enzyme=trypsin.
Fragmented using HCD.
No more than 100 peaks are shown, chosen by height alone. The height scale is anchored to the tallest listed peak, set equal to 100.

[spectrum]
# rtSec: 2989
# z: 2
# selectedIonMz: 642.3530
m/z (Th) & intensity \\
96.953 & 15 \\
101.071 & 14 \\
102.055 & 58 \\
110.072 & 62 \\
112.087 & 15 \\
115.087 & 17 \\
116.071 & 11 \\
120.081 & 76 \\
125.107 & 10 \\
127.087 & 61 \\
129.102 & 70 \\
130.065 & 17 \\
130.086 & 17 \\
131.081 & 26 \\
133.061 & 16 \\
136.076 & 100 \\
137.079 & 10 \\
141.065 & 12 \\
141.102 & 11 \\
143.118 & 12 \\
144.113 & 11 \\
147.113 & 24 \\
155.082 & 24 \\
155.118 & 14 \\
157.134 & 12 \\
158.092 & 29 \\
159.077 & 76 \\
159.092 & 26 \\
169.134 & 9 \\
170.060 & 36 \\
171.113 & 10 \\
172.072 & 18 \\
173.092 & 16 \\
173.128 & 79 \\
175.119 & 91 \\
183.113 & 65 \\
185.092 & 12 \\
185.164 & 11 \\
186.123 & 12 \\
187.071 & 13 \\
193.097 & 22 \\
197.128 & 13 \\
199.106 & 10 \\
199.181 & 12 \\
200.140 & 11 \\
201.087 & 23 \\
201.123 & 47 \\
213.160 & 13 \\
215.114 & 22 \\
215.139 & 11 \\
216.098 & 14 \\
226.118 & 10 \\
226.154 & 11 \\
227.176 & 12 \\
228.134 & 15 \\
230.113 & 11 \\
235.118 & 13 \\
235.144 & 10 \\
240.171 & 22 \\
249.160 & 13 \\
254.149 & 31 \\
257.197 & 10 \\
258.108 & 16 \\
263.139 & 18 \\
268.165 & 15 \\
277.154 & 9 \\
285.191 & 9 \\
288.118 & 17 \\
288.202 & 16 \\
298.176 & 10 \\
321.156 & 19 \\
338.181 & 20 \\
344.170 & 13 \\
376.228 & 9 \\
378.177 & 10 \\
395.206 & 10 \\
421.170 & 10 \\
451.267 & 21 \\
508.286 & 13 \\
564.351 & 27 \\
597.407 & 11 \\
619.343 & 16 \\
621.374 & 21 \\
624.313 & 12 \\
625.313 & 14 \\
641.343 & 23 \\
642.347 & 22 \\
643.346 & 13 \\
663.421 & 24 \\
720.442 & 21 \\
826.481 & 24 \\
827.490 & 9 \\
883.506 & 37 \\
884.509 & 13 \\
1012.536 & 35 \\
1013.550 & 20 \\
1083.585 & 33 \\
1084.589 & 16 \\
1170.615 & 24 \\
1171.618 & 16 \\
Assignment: LSAE(cam)YVLLYR [60%]
Peak assignments: 112.087 immonium R-17, 136.076 immonium Y, 137.079 immonium Y isotope, 158.092 y(1)-17, 173.128 a(2), 175.119 y(1), 183.113 b(2)-18, 201.123 b(2), 254.149 b(3)-18, 321.156 y(2)-17, 338.181 y(2), 421.170 internal-AE(cam)Y, 451.267 y(3), 564.351 y(4), 663.421 y(5), 826.481 y(6), 827.490 y(6) isotope, 1083.585 y(8), 1084.589 y(8) isotope, 1170.615 y(9), 1171.618 y(9) isotope